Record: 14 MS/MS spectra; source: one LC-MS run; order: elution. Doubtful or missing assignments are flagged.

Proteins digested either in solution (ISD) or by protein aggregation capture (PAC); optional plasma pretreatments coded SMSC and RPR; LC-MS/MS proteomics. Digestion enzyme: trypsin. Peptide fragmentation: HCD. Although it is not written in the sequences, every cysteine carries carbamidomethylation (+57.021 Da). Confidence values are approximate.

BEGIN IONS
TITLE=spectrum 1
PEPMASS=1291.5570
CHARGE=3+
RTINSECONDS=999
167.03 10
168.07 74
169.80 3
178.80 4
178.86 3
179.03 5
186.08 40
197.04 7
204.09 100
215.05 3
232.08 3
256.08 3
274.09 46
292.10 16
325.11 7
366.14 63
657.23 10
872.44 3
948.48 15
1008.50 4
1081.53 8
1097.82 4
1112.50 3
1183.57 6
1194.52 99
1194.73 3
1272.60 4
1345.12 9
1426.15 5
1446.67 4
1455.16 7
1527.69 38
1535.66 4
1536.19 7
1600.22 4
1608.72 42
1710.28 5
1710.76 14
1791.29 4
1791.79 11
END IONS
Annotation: no assignments
Best hit: not identified

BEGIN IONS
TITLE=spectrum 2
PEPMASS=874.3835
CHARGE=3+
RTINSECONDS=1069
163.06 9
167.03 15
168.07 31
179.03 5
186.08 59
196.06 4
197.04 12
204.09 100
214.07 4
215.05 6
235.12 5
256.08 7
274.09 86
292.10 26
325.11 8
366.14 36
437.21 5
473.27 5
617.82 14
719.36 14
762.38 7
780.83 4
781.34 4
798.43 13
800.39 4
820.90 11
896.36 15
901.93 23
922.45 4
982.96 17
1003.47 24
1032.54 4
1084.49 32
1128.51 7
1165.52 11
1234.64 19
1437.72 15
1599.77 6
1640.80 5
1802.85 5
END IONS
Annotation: no assignments
Best hit: no reliable match

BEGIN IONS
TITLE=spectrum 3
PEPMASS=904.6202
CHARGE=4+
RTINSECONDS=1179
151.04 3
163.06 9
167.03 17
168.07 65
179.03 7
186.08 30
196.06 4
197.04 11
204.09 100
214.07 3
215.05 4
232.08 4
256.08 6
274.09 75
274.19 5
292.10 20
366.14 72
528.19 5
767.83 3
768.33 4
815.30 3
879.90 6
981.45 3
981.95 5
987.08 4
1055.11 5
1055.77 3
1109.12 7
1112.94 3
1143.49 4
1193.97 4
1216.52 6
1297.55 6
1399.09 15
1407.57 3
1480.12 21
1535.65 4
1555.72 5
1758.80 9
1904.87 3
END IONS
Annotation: no assignments
Best hit: no confident match

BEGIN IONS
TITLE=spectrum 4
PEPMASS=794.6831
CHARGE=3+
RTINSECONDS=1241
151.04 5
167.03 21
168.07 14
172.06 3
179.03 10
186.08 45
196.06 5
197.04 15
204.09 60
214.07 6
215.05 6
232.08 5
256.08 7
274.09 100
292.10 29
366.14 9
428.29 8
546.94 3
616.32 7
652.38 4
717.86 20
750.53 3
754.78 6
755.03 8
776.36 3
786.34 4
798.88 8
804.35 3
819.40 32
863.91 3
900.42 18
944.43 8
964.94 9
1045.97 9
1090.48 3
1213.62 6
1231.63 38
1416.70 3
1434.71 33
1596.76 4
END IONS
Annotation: no assignments
Best hit: unassigned

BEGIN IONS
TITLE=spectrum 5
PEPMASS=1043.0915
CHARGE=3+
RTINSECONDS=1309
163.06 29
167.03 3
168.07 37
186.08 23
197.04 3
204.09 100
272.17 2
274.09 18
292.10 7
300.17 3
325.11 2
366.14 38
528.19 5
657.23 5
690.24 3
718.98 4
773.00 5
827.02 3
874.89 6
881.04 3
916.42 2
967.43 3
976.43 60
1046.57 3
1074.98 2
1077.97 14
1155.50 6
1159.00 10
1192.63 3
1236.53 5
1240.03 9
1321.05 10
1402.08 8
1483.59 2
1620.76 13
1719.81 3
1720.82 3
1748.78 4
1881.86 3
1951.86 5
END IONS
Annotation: no assignments
Best hit: none found

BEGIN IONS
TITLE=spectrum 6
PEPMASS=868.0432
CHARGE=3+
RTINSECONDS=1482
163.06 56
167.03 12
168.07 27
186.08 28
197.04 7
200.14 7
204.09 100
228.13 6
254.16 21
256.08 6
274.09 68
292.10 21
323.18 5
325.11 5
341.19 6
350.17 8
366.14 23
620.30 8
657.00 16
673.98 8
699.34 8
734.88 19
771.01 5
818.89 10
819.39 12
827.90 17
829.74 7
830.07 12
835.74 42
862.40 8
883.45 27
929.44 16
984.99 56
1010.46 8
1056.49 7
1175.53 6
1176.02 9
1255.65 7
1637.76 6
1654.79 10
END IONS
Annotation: no assignments
Best hit: no confident match

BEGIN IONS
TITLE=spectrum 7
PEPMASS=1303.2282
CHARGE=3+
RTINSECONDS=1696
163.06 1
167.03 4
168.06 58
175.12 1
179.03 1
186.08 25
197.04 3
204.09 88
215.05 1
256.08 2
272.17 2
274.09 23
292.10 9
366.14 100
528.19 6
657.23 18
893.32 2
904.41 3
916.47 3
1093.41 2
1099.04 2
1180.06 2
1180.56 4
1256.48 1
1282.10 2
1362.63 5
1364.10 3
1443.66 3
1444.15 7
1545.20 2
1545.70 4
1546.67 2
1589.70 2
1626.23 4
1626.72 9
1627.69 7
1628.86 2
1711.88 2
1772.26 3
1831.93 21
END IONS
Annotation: {"y1": 175.12, "y2": 272.17, "y8": 904.41, "ox HexNAc-2H2O": 168.06, "ox HexNAc-H2O": 186.08, "ox HexNAc": 204.09, "ox NeuAc-H2O": 274.09, "ox NeuAc": 292.10, "ox HexHexNAc": 366.14, "ox Hex2HexNAc": 528.19, "ox HexHexNAcNeuAc": 657.23, "Y1++": 916.47, "Y3++": 1099.04, "Y4++": 1180.06, "Y0": 1628.86, "Y1": 1831.93, "Y4++ M+1": 1180.56}
Best hit: LLLTANVSSENNTPR and an N-glycan of composition HexNAc5Hex6NeuAc1 (+2278.809 Da), position not fixed by the fragments [90%]

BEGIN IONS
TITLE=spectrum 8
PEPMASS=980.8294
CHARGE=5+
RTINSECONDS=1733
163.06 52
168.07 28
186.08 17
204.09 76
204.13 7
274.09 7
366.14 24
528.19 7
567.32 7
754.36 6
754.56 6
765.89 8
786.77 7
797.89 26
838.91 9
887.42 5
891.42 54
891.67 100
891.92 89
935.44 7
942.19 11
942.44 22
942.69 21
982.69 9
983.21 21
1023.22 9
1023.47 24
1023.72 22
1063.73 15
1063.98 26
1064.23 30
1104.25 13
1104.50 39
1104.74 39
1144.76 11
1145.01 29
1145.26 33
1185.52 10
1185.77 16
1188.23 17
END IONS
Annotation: no assignments
Best hit: not identified

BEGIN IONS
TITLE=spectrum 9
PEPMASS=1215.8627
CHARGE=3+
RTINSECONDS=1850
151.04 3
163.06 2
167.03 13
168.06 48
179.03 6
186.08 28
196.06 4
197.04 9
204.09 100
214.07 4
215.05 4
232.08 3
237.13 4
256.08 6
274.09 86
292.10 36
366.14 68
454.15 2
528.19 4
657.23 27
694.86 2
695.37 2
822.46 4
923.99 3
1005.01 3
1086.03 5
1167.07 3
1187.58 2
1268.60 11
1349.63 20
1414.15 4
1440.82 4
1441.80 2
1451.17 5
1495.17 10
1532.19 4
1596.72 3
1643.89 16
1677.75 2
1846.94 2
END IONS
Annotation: no assignments
Best hit: none found

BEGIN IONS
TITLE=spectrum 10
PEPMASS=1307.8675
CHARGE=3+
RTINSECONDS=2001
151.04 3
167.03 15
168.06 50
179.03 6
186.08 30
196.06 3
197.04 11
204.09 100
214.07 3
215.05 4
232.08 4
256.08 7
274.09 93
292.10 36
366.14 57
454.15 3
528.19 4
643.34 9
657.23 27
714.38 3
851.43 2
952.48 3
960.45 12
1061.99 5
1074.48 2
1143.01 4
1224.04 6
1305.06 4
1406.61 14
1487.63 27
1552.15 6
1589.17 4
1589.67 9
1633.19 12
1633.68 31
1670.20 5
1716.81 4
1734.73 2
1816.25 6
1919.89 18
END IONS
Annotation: {"y6": 643.34, "y7": 714.38, "y8": 851.43, "y9": 952.48, "b9": 1074.48, "ox HexNAc-2H2O": 168.06, "ox HexNAc-H2O": 186.08, "ox HexNAc": 204.09, "ox NeuAc-H2O": 274.09, "ox NeuAc": 292.10, "ox HexHexNAc": 366.14, "ox Hex2HexNAc": 528.19, "ox HexHexNAcNeuAc": 657.23, "Y1++": 960.45, "Y2++": 1061.99, "Y3++": 1143.01, "Y4++": 1224.04, "Y5++": 1305.06, "Y0": 1716.81, "Y1": 1919.89}
Best hit: SFMVN[+2204.7724]WTHAPGNVEK [90%]
Mods: an N-glycan of composition HexNAc4Hex5NeuAc2 on N5
Theoretical neutral mass: 3920.5814 Da
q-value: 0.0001
Order not shown by the fragments: S1-W6, P10-K15

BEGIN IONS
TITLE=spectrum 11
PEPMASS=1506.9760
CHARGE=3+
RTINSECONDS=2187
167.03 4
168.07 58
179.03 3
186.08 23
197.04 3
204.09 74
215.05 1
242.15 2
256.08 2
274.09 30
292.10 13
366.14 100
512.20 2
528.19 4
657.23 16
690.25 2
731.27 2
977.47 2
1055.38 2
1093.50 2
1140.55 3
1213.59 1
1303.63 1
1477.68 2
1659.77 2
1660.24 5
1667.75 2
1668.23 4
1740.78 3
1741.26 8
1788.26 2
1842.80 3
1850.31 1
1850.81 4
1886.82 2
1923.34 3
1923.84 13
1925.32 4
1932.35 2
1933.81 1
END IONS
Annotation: no assignments
Best hit: unknown

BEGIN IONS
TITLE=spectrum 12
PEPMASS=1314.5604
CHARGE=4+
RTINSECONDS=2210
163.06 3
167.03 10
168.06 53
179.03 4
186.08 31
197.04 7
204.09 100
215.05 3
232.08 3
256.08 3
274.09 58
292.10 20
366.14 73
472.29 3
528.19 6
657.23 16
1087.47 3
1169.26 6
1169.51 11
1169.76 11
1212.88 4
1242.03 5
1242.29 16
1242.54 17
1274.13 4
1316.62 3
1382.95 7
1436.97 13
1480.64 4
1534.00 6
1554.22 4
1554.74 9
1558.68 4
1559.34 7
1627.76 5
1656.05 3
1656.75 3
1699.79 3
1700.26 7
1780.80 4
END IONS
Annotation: no assignments
Best hit: unassigned

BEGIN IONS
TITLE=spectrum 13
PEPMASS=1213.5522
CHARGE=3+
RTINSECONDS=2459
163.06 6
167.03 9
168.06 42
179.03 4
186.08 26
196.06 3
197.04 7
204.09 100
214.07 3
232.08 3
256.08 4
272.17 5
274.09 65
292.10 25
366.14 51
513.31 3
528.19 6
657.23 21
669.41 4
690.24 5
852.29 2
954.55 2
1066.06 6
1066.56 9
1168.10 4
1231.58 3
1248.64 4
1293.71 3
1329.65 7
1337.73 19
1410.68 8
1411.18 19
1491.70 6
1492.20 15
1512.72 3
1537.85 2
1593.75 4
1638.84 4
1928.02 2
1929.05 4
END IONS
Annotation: {"y2": 272.17, "y4": 513.31, "y6": 669.41, "y8": 954.55, "y12": 1337.73, "y14": 1537.85, "ox HexNAc-2H2O": 168.06, "ox HexNAc-H2O": 186.08, "ox HexNAc": 204.09, "ox NeuAc-H2O": 274.09, "ox NeuAc": 292.10, "ox HexHexNAc": 366.14, "ox Hex2HexNAc": 528.19, "ox HexHexNAcNeuAc": 657.23, "Y1++": 1066.06, "Y3++": 1248.64, "Y4++": 1329.65, "Y5++": 1410.68, "Y0": 1928.02, "Y1++ M+1": 1066.56, "Y5++ M+1": 1411.18}
Best hit: LN[+1710.5977]YSLPTGQWVGVQLPR [90%]
Mods: an N-glycan of composition HexNAc3Hex5NeuAc1 on N2
Theoretical neutral mass: 3637.6292 Da
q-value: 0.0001
Order not shown by the fragments: L1-Y3, S4-L5, P6-Q9, W10-V11, G12-V13, Q14-L15, P16-R17

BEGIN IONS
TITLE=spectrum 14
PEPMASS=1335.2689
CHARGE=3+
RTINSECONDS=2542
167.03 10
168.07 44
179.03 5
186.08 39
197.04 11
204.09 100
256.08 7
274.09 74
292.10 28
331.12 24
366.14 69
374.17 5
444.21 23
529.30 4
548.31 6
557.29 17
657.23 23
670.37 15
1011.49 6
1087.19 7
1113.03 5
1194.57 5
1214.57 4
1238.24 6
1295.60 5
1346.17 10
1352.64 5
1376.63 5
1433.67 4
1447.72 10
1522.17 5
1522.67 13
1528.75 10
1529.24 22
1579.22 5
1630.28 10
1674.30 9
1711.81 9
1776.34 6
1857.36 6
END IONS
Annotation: no assignments
Best hit: unidentified